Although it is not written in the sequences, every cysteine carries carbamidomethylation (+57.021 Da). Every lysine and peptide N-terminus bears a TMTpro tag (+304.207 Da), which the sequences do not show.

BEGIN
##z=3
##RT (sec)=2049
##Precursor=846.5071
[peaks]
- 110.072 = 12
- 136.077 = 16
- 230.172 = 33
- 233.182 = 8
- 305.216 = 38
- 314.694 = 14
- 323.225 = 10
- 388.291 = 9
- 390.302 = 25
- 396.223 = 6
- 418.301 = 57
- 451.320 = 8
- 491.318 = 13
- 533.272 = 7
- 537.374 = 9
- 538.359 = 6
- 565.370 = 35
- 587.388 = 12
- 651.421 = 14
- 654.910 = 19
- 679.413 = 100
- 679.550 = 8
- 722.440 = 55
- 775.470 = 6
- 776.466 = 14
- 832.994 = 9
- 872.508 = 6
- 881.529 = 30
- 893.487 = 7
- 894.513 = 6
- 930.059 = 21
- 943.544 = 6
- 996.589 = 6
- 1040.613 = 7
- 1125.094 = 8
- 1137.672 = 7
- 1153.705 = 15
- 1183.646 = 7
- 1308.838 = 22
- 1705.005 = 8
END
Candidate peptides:
- LFNPPPASTPGKPSSK (prob. 99%)
Calculated monoisotopic mass: 2536.4835 Da
Mass error: +6.3 ppm
Bond coverage: 9 of 15
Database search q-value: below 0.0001
Protein's organism: Mus musculus
Precursor neutral mass: 2536.499 Da
Peaks accounted for: 451.320 = y1 +K | 538.359 = y2 +S | 722.440 = y4 +PS | 1308.838 = y7 +PGK | 654.910 = y7++ | 832.994 = y11++ | 881.529 = y12++ +P | 930.059 = y13++ +P | 418.301 = b1 +L | 565.370 = b2 +F | 679.413 = b3 +N | 776.466 = b4 +P | 775.470 = y10-H2O++ | 872.508 = y12-H2O++ | 390.302 = a1 | 537.374 = a2 | 651.421 = a3 | 587.388 = internal PGK | 305.216 = whole tag

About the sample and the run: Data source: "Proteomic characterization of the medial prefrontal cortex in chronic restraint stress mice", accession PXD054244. Sampled organism(s): Mus musculus. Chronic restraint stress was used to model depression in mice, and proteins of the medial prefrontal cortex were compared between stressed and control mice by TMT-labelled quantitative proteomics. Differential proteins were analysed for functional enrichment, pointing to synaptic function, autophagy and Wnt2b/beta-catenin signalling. Experimental condition: material: medial prefrontal cortex. enzyme=trypsin. Data were collected on Orbitrap Fusion Lumos.